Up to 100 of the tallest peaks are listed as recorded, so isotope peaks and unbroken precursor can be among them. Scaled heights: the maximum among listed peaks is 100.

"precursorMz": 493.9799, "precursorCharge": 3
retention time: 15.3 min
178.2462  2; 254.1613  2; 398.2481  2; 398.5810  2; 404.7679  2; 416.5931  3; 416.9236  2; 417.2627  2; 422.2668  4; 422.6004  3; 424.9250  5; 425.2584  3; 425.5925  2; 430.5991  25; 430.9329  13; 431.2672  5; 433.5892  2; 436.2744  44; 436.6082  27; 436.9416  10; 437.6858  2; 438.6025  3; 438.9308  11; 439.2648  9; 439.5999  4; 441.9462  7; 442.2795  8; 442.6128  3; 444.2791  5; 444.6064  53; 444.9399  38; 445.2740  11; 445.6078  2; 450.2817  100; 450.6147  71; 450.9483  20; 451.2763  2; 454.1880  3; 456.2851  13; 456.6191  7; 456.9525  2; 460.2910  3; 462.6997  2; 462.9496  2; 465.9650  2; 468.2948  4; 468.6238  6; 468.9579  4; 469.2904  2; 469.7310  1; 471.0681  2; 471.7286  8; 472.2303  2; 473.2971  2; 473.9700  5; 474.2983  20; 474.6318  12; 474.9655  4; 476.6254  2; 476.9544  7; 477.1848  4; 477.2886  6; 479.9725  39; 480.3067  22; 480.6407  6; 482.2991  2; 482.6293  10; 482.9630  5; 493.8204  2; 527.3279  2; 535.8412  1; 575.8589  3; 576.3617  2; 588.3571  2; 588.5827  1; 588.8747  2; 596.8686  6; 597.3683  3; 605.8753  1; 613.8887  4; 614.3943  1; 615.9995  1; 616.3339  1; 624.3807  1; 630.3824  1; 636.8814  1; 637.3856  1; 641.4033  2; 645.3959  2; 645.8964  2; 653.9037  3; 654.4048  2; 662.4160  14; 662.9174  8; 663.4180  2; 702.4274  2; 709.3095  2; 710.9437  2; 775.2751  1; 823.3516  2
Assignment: RPRGVKRRWRL, very likely, 90%
Molecular formula: C65H114N28O12
Monoisotopic mass: 1478.9171 Da
Matched intensity: 9%
Cleavages seen: 5 of 10
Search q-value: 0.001
Source protein: Small ribosomal subunit protein uS14m (MRPS14, O60783)
Protein positions: 96-106
Protein's organism: Homo sapiens
Residues whose order the peaks leave open: G4-R7, R8-W9, R10-L11
Fragment annotation:
b2	254.1613
y10^3	441.9462
y10^3 isotope	442.2795
y10^3 2nd isotope	442.6128
y8-17^2	527.3279
y8^2	535.8412
b9-17^2	588.3571
b9^2	596.8686
b9^2 isotope	597.3683
y9^2	613.8887
y9^2 isotope	614.3943
y4	630.3824
y10-17^2	653.9037
y10-17^2 isotope	654.4048
y10^2	662.4160
y10^2 isotope	662.9174
y10^2 2nd isotope	663.4180

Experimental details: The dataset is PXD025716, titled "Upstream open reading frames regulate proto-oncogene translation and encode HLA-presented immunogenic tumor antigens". The sample was prepared from Homo sapiens. Conditions of this sample: material: CD34-enriched hematopoietic progenitor cells from mobilized blood; clinical group: benign (no hematological malignancy); extract: HLA class I peptides (W6/32 immunoaffinity); method: nano-LC-MS/MS, Orbitrap Fusion Lumos, CID, positive. Was there a digestion step? No, the peptides were measured without protease treatment. MS/MS fragmentation: CID.